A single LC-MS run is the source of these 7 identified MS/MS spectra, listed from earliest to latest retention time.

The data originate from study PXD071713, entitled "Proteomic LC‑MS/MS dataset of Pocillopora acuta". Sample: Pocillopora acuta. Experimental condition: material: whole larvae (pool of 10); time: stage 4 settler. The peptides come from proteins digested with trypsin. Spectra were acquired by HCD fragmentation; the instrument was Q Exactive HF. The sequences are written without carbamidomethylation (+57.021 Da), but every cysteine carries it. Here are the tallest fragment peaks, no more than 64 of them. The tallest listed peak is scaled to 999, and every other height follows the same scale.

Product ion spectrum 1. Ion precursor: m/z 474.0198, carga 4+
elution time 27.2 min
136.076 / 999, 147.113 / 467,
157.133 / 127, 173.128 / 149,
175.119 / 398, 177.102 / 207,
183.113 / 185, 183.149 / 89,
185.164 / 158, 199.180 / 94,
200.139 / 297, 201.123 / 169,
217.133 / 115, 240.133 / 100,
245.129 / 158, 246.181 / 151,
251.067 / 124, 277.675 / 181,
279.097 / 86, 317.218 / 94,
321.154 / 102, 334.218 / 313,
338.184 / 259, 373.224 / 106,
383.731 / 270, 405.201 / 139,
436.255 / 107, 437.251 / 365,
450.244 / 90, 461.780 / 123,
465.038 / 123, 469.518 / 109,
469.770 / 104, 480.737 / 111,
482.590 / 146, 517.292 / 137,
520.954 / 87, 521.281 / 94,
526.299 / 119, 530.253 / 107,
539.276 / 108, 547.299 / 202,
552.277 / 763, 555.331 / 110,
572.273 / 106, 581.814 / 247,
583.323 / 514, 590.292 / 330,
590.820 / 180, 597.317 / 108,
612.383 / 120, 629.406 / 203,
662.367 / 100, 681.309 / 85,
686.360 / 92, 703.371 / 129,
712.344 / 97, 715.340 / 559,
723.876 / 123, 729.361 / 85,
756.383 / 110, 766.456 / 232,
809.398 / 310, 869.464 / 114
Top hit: QVKPFIEEGVHAQIAVK, probability 0.99
Matched peaks:
147.11,y1
246.18,y2
317.22,y3
629.41,y6
766.46,y7
383.73,y7++
461.78,y9++
526.30,y10++
590.82,y11++
517.29,y10-H2O++
581.81,y11-H2O++
436.26,b4-NH3
583.32,b5-NH3
723.88,b13-NH3++
200.14,a2
469.52,precursor-H2O++++
469.77,precursor-NH3++++
373.22,internal KPF
450.24,internal HAQI

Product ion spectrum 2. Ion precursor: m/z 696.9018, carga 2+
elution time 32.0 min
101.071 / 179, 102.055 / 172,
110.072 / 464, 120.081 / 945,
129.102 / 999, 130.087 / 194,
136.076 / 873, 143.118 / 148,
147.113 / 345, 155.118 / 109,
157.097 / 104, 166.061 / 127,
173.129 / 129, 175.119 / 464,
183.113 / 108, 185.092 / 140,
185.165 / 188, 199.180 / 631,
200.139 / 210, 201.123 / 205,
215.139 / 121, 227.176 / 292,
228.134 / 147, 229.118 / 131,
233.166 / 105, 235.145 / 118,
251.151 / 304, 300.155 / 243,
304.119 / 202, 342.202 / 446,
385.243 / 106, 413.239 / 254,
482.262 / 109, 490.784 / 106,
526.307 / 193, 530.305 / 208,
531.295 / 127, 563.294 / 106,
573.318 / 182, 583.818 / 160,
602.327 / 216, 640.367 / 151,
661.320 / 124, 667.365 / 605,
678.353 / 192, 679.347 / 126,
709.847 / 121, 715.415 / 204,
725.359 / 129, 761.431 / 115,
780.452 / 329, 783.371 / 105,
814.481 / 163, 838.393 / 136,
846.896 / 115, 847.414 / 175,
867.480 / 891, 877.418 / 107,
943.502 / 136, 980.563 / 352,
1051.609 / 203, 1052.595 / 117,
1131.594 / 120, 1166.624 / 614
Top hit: LLDALSLHQLNR, probability 0.99
Matched peaks:
175.12,y1
530.31,y4
667.37,y5
780.45,y6
867.48,y7
980.56,y8
490.78,y8++
1051.61,y9
526.31,y9++
1166.62,y10
583.82,y10++
227.18,b2
342.20,b3
413.24,b4
199.18,a2
385.24,a4
300.16,internal LDA
101.07,imm(Q)
110.07,imm(H)

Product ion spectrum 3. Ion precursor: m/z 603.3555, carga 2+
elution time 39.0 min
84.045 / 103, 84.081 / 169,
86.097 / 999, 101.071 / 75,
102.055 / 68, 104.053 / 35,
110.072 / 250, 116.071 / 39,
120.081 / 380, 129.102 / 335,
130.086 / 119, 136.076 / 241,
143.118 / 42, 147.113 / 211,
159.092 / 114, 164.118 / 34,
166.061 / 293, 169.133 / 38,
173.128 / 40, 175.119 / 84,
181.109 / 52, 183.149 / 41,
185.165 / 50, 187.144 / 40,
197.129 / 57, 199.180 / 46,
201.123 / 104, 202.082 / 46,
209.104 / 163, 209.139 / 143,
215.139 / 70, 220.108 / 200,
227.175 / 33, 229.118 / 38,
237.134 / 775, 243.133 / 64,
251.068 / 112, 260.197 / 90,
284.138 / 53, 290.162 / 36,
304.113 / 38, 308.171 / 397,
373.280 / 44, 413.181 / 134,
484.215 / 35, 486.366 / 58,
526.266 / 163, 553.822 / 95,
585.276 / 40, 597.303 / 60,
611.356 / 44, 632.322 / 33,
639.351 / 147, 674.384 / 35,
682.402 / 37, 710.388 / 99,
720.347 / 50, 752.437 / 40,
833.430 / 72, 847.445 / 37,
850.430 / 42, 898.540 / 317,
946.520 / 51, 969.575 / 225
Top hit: VHAPWELLIK, probability 0.99
Matched peaks:
147.11,y1
260.20,y2
373.28,y3
486.37,y4
898.54,y7
969.58,y8
553.82,y9++
237.13,b2
308.17,b3
720.35,b6
833.43,b7
946.52,b8
129.10,y1-H2O
130.09,y1-NH3
290.16,b3-H2O
209.14,a2
181.11,internal HA-CO
199.18,internal LL-CO
209.10,internal HA
215.14,internal EL-CO
227.18,internal LL
243.13,internal EL
284.14,internal PW
413.18,internal PWE
484.22,internal APWE
526.27,internal PWEL
639.35,internal PWELL
752.44,internal PWELLI
84.05,imm(E-H2O)
84.08,imm(K-NH3)
86.10,imm(L/I)
102.06,imm(E)
110.07,imm(H)
159.09,imm(W)

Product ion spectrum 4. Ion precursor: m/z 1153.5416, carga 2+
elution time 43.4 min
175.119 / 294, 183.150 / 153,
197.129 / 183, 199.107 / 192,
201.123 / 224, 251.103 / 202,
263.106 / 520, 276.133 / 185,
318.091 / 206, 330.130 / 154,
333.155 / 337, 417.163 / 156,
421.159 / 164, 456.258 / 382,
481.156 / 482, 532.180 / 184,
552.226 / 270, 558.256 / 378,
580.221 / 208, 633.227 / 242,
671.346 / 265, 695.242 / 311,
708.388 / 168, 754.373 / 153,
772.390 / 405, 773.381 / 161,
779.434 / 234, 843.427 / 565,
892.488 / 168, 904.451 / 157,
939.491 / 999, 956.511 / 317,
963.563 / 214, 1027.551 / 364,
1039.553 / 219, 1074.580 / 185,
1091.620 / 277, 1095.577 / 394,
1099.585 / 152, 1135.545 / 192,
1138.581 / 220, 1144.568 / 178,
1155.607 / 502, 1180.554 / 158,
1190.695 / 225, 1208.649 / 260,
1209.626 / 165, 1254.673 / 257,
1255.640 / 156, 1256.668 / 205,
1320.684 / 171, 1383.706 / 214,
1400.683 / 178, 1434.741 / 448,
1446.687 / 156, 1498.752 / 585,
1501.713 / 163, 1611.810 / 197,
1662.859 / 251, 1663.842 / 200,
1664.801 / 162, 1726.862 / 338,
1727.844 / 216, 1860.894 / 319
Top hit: YSDDVDIDEVQALATLM(+15.99)TYK, probability 0.99
Matched peaks:
558.26,y4
671.35,y5
772.39,y6
843.43,y7
956.51,y8
1027.55,y9
1155.61,y10
1254.67,y11
1383.71,y12
1498.75,y13
1611.81,y14
1726.86,y15
251.10,b2
481.16,b4
580.22,b5
695.24,b6
708.39,y6-CH4SO
754.37,y6-H2O
779.43,y7-CH4SO
939.49,y8-NH3
1138.58,y10-NH3
1434.74,y13-CH4SO
1662.86,y15-CH4SO
904.45,y16-H2O++
552.23,a5
318.09,internal SDD
330.13,internal DDV
417.16,internal SDDV

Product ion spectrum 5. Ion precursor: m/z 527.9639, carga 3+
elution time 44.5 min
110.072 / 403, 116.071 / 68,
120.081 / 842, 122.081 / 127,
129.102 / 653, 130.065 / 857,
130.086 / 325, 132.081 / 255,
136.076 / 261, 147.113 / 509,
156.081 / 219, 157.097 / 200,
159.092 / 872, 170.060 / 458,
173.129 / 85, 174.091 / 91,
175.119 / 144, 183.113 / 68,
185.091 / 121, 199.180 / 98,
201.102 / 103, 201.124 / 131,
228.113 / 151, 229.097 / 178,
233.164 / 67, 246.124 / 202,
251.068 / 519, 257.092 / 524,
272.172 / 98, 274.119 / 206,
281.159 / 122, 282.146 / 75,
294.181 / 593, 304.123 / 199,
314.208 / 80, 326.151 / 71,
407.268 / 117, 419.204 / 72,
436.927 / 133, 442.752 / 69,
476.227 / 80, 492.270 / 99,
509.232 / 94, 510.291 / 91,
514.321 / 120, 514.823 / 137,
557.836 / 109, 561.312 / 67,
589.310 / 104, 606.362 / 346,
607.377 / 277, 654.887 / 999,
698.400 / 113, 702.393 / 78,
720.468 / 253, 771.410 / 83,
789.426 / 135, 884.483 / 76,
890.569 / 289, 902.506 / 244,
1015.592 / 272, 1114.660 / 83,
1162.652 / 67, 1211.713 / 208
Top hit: WSPPSHGIISLLFK, probability 0.99
Matched peaks:
147.11,y1
294.18,y2
407.27,y3
607.38,y5
720.47,y6
890.57,y8
514.32,y9++
1114.66,y10
557.84,y10++
1211.71,y11
606.36,y11++
654.89,y12++
436.93,y12+++
698.40,y13++
274.12,b2
129.10,y1-H2O
130.09,y1-NH3
246.12,a2
157.10,internal SP-CO
173.13,internal IS-CO
183.11,internal IS-H2O
185.09,internal SP
201.12,internal IS
282.15,internal SPP
314.21,internal IIS
419.20,internal PPSH
476.23,internal PPSHG
589.31,internal PPSHGI
110.07,imm(H)
120.08,imm(F)
159.09,imm(W)
514.82,y9++ isotope

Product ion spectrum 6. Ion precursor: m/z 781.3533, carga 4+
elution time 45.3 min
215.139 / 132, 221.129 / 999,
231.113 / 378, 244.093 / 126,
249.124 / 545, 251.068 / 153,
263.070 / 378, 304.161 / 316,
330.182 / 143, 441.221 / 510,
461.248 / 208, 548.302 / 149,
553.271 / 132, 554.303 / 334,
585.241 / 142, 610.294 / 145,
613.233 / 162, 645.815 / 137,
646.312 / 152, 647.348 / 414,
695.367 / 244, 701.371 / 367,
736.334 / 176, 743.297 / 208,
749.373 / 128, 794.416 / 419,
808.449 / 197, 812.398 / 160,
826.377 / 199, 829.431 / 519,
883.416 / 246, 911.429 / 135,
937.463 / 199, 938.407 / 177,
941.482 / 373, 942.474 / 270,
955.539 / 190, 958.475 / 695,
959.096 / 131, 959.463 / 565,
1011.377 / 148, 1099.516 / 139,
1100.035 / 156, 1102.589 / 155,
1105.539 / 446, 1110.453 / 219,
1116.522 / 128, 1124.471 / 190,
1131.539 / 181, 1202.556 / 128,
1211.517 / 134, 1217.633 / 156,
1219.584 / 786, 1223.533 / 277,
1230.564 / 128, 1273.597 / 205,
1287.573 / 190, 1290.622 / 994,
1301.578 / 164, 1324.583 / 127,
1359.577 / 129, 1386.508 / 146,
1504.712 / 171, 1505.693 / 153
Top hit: FTVDCTHPVEDGIM(+15.99)DVANFEQFLHER, probability 0.99
Matched peaks:
304.16,y2
441.22,y3
554.30,y4
701.37,y5
829.43,y6
958.48,y7
1105.54,y8
553.27,y8++
1219.58,y9
610.29,y9++
1290.62,y10
645.82,y10++
1504.71,y12
826.38,y13++
911.43,y15++
1131.54,y19++
249.12,b2
736.33,b13++
1211.52,b21++
812.40,y6-NH3
1202.56,y9-NH3
1273.60,y10-NH3
231.11,b2-H2O
330.18,b3-H2O
221.13,a2
263.07,internal M(+15.99)D
646.31,y10++ isotope

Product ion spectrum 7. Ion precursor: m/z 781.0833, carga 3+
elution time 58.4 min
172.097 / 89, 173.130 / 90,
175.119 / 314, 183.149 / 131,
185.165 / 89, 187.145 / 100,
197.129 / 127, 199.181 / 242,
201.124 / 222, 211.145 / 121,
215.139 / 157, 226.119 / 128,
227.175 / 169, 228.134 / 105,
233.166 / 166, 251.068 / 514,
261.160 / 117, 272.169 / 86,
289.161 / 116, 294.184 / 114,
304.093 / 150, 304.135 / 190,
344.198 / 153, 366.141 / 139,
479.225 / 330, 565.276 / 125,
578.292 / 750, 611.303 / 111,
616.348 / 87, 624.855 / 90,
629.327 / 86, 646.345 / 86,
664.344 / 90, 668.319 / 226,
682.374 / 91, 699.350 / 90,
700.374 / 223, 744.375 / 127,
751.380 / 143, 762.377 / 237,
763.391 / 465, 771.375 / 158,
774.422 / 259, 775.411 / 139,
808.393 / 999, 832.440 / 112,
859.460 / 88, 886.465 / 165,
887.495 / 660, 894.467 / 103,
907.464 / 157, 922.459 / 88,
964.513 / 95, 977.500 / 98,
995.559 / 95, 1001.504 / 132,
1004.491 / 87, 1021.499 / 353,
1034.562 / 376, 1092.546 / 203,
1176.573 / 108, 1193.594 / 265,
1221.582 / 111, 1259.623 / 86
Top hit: IIIPPLSASDLPCQWAWVFK, probability 0.90
Matched peaks:
294.18,y2
197.13,y3++
964.51,y7
1221.58,y9
611.30,y9++
1001.50,y17++
227.18,b2
199.18,a2
775.41,precursor-NH3+++